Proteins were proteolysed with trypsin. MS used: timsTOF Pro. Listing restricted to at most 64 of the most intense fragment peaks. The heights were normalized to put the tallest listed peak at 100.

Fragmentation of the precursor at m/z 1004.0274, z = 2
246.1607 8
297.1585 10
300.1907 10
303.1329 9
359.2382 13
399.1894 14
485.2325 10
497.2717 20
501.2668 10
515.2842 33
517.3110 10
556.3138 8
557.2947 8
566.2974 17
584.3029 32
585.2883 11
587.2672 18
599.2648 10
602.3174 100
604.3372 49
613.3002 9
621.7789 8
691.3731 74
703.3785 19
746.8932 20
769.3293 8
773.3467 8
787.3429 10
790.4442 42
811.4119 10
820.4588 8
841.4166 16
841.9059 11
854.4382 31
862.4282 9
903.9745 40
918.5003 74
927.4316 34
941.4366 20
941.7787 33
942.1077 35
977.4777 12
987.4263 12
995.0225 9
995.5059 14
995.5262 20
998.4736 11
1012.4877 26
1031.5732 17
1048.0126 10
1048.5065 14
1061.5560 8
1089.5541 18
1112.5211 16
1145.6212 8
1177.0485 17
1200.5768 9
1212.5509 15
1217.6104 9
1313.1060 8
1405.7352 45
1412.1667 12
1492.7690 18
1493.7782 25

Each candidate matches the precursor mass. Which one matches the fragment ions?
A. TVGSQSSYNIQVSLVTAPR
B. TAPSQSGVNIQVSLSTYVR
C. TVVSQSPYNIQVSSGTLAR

TVVSQSPYNIQVSSGTLAR, listed as C. The matched b and y ions number 1 for A, 1 for B and 21 for C.

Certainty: 99%
Peaks accounted for: 602.3174 -> b6 | 691.3731 -> y7 | 918.5003 -> y9 | 604.3372 -> y6 | 1405.7352 -> y13 | 790.4442 -> y8 | 903.9745 -> y17++ | 515.2842 -> b5 | 584.3029 -> b6-H2O | 854.4382 -> y16++ | 1493.7782 -> y14 isotope | 497.2717 -> b5-H2O | 746.8932 -> y14++ | 995.5262 -> parent-H2O++ isotope | 703.3785 -> y13++ | 1492.7690 -> y14 | 1089.5541 -> b10 | 1031.5732 -> y10 | 995.5059 -> parent-NH3++ | 359.2382 -> y3 | 585.2883 -> b6-NH3 | 517.3110 -> y5 | 300.1907 -> b3 | 1200.5768 -> b11-NH3 | 995.0225 -> parent-H2O++ | 1217.6104 -> b11 | 862.4282 -> b8 | 246.1607 -> y2 | 1061.5560 -> a10 | 1145.6212 -> y11